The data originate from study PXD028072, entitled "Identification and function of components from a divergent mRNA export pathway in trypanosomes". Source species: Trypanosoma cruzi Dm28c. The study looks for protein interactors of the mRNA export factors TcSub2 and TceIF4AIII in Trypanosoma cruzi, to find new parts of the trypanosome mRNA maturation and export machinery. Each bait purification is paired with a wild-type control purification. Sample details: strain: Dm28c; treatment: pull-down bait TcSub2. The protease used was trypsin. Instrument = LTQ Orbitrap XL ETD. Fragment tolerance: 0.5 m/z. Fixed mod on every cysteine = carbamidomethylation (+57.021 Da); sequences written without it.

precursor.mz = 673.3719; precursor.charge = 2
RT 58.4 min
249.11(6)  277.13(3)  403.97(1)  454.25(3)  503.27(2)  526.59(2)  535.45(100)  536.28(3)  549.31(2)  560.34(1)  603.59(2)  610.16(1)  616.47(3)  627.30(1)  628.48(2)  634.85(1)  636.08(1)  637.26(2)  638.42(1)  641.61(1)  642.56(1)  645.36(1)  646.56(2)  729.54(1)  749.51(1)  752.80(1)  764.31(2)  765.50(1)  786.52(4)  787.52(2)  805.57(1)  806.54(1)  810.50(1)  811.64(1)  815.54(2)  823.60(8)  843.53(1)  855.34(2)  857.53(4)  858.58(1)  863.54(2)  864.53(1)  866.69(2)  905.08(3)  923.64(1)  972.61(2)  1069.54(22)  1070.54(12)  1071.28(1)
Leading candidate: YIPDAGLLNEIK
Confidence: 99%
Close rivals: n/a
PTMs: none | Intensity explained: 65% | Bond coverage: 4 of 11 | Taxon: Trypanosoma cruzi | Order taken from the database: Y1-I2, P3-D4, G6-L7, L8-K12
Peak annotations:
y(5) 616.47
y(7) +GL 786.52
y(8) +A 857.53
y(10)++ +PD 535.45
b(2) +YI 277.13
a(2) 249.11
y(10) or b(10)-NH3 1069.54
y(7) isotope 787.52
y(8) isotope 858.58